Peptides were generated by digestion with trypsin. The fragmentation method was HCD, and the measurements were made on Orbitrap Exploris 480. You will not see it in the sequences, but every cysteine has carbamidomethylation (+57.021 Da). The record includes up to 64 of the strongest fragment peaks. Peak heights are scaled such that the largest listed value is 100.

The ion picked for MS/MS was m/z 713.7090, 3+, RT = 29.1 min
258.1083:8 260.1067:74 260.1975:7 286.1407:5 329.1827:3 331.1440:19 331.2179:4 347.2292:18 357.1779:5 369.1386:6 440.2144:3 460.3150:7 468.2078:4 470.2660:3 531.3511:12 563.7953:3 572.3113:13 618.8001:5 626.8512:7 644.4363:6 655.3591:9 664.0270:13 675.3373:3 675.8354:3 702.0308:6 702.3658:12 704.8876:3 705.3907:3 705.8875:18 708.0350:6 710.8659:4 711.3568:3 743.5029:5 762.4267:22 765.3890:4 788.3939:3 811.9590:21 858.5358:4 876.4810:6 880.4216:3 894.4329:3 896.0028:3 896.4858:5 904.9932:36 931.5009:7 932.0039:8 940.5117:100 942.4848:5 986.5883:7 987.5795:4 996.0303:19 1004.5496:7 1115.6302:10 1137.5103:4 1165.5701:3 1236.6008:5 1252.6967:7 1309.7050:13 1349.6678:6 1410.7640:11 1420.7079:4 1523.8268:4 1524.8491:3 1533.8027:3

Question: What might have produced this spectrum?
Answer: MQAGEVLTGHEQDVIALSLK (confidence 0.99)

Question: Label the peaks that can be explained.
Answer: 260.1975 y2; 347.2292 y3; 460.3150 y4; 531.3511 y5; 644.4363 y6; 743.5029 y7; 858.5358 y8; 986.5883 y9; 1115.6302 y10; 1252.6967 y11; 626.8512 y11^2; 1309.7050 y12; 655.3591 y12^2; 1410.7640 y13; 705.8875 y13^2; 762.4267 y14^2; 811.9590 y15^2; 876.4810 y16^2; 904.9932 y17^2; 940.5117 y18^2; 1004.5496 y19^2; 260.1067 b2; 331.1440 b3; 896.4858 y17-17^2; 931.5009 y18-18^2; 932.0039 y18-17^2; 996.0303 y19-17^2; 711.3568 b7-18; 708.0350 parent-17^3; 258.1083 EQ internal; 286.1407 GEV internal; 357.1779 AGEV internal